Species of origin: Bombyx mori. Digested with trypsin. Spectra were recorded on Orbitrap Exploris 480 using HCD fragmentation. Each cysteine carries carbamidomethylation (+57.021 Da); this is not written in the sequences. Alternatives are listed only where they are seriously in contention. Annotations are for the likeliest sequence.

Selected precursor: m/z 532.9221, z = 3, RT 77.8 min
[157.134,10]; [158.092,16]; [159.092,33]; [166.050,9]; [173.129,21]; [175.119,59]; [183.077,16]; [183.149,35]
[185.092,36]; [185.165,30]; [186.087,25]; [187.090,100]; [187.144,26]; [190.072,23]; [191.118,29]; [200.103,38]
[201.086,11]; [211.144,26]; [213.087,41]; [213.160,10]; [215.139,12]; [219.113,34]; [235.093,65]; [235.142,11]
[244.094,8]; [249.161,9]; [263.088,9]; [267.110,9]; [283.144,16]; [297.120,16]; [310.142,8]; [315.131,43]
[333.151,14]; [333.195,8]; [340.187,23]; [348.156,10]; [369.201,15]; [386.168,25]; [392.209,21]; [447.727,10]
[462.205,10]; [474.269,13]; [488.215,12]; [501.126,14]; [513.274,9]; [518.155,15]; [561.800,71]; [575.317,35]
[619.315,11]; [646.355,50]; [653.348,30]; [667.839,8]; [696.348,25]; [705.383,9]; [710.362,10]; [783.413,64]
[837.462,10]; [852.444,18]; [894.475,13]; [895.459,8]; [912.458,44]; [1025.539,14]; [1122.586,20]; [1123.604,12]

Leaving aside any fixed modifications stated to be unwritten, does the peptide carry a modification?
No reportable modification.

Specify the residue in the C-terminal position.
R, arginine.

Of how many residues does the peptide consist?
14 residues.

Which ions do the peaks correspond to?
y1 (175.12), y4 (474.27), y5 (575.32), y6 (646.36), y7 (783.41), y7^2+ (392.21), y8 (912.46), y9 (1025.54), y9^2+ (513.27), y10 (1122.59), y10^2+ (561.80), y11^2+ (619.32), y12^2+ (667.84), b2 (263.09), y1-17 (158.09), y8-18^2+ (447.73), a2 (235.09), internal-PDP (310.14), internal-PLE (340.19)

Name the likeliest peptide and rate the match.
- MMPDPLEHATGLER (0.99)

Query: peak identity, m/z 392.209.
mz=392.209; ion=y7^2+; description=the last 7 residues (HATGLER), charge 2+

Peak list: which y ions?
y1, y4, y5, y6, y7, y8, y9, y10, y11 and y12.